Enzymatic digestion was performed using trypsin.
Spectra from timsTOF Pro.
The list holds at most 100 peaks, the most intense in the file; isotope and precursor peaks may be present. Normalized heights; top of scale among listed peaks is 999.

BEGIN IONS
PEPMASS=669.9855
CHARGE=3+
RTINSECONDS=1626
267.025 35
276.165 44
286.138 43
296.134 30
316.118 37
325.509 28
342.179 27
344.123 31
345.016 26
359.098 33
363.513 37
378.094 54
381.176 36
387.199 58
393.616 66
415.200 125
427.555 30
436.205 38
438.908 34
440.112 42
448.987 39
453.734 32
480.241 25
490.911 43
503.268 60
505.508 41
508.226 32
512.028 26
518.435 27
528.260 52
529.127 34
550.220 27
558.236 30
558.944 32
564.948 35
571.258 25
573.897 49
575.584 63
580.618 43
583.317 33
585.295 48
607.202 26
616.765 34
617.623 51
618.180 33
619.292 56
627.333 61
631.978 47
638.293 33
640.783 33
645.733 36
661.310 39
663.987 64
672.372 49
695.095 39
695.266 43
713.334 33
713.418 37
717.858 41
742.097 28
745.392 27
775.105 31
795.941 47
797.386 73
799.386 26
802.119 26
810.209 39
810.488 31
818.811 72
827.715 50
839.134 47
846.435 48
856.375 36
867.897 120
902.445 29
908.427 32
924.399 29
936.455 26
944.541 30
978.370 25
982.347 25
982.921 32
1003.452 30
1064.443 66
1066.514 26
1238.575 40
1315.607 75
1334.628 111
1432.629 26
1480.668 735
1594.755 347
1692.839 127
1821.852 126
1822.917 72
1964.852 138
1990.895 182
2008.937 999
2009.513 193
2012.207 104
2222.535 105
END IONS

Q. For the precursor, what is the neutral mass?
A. It comes to 2006.935 Da, via (m/z − 1.00728) × 3.

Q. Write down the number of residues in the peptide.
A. Residues: 17.

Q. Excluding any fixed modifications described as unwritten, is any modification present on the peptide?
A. None to report.

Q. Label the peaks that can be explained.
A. y2 +TR 276.165, y5 +HVD 627.333, y10²⁺ 619.292, y12 +GW 1480.668, y13²⁺ +I 797.386, y14 +V 1692.839, y14³⁺ 564.948, y15 +E 1821.852, b3 +DAE 316.118, b5 +VI 528.260, b6 +G 585.295, b8 +WH 908.427, y15-H2O²⁺ 902.445, precursor-H2O³⁺ 663.987

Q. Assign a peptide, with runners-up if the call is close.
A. DAEVIGWHVMQDHVDTR
Estimated confidence: 99%